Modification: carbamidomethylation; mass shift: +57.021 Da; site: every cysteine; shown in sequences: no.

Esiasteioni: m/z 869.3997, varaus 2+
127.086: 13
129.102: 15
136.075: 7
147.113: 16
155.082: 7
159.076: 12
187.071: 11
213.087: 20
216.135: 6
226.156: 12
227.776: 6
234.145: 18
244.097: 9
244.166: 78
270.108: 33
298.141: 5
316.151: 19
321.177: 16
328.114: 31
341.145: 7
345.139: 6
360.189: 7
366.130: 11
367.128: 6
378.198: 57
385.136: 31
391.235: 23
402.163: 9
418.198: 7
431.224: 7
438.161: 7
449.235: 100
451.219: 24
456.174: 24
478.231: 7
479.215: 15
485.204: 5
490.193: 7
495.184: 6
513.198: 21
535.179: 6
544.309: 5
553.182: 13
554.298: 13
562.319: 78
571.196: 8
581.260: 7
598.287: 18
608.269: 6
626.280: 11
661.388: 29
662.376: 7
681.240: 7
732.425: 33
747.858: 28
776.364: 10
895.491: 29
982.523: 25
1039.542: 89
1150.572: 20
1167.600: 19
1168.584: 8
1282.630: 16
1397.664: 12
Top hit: DAGPDDQGSYAVIAGSSK [almost certain]
Error: -0.3 ppm | Explained intensity: 71% | Cleavages seen: 16 of 17 | Species: Mus musculus
Explained peaks: 449.235 (y5) | 1039.542 (y11) | 562.319 (y6) | 378.198 (y4) | 732.425 (y8) | 270.108 (GPD internal) | 328.114 (PDD internal) | 385.136 (GPDD internal) | 661.388 (y7) | 895.491 (y9) | 747.858 (y15 2+) | 982.523 (y10) | 456.174 (b5) | 513.198 (PDDQG internal) | 1150.572 (y12-NH3) | 213.087 (PD internal) | 1167.600 (y12) | 234.145 (y2) | 1282.630 (y13) | 321.177 (y3) | 147.113 (y1) | 129.102 (y1-H2O) | 127.086 (GP-CO internal) | 159.076 (a2) | 1397.664 (y14) | 187.071 (b2) | 776.364 (y16 2+) | 571.196 (b6) | 438.161 (b5-H2O) | 155.082 (GP internal) | 136.075 (Y immonium) | 431.224 (y5-H2O) | 360.189 (y4-H2O) | 341.145 (b4) | 216.135 (y2-H2O) | 544.309 (y6-H2O)

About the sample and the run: The sample was prepared from Mus musculus. Recorded for this sample: strain: PWK/PhJ; material: heart. Protease used: trypsin. MS/MS on Orbitrap Exploris 480, fragmentation by HCD.